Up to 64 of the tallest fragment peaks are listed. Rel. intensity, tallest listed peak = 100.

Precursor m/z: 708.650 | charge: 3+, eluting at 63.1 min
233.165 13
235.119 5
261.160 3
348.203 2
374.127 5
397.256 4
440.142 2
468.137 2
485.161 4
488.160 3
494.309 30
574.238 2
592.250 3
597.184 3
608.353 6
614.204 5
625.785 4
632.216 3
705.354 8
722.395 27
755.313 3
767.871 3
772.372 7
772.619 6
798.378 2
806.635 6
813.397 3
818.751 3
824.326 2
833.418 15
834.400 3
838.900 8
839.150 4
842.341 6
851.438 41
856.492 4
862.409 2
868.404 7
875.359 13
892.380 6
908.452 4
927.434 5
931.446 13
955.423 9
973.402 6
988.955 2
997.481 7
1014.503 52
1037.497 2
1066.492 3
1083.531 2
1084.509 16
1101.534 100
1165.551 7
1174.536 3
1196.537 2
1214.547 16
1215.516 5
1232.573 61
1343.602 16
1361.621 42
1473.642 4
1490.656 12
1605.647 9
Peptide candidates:
- FLGSNDEEMSYENNPHIK [near certain]
PTMs: none
Molecular formula: C91H134N24O33S
Backbone bonds with an ion: 11 of 17
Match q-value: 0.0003
Source protein: Collagen alpha-1(XI) chain (Col11a1, Q61245)
Species: Mus musculus
Interpreted peaks:
233.17,a_2
235.12,PH internal
261.16,b_2
348.20,PHI internal
397.26,y_3
488.16,NDEE internal
494.31,y_4
608.35,y_5
722.40,y_6
851.44,y_7
997.48,y_8-NH3
1014.50,y_8
1083.53,y_9-H2O
1084.51,y_9-NH3
1101.53,y_9
1232.57,y_10
1343.60,y_11-H2O
1361.62,y_11
1473.64,y_12-NH3
1490.66,y_12

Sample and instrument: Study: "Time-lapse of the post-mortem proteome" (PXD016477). Sampled organism(s): Mus musculus. Conditions of this sample: strain: CBB6F1; material: mandible (dentary); genotype: wild type; treatment: post-mortem at 21 °C; time: 24 h post-mortem. The digest was prepared with trypsin. For these measurements the instrument was Q Exactive.